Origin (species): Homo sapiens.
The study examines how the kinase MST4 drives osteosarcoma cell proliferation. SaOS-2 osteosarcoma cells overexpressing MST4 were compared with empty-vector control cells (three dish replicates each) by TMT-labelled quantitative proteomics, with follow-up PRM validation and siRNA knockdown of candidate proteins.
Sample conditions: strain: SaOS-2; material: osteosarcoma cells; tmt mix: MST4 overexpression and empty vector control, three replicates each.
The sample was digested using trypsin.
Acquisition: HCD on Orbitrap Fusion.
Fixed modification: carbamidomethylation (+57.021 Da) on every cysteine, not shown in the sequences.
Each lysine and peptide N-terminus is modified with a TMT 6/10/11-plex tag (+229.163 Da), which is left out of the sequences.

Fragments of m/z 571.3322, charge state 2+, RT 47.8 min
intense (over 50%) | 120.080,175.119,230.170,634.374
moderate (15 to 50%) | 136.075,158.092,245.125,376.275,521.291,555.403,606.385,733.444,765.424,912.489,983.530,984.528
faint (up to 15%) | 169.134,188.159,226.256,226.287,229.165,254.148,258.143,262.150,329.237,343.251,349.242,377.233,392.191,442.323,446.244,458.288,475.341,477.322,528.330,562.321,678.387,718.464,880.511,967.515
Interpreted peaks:
120.080  immonium F
158.092  y1-NH3
175.119  y1
230.170  whole tag
245.125  y2-NH3
258.143  SGI internal
262.150  y2
349.242  a1
377.233  b1
392.191  y3-NH3
521.291  b3
562.321  precursor-H2O 2+
634.374  b4
678.387  y6
733.444  b5
765.424  y7
880.511  b6
Putative peptide: FSGIVFSR
How sure: secure
Lower-ranked matches: nothing close
Modifications: only the fixed ones | Elemental formula: C51[13C]4H85N12[15N]O13 | Precursor mass error: +0.4 ppm | Share of listed intensity explained: 57% | From protein: Acetoacetyl-CoA synthetase (AACS, Q86V21) | Location: 68-75 | Observed mass: 1140.650 Da | Stretches of unproven order: none